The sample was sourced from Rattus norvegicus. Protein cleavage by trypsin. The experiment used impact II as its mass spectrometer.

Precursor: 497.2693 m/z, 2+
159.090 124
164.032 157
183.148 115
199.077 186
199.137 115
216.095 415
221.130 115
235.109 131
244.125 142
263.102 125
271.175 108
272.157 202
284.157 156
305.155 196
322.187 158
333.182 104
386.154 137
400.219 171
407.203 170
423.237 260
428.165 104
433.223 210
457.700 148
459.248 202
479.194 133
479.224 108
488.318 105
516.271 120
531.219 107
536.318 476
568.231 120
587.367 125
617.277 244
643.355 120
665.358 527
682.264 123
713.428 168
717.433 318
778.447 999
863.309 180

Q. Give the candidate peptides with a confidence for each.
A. SQLEITFR (firm, 99%)

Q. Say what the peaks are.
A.
216.095	b2
322.187	y2
333.182	y5(2+)
423.237	y3
536.318	y4
665.358	y5
778.447	y6

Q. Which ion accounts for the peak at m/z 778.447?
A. The signal at m/z 778.447 is annotated y6: the last 6 residues (LEITFR), charge 1+.

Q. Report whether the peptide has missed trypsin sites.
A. Zero.

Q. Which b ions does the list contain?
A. b2.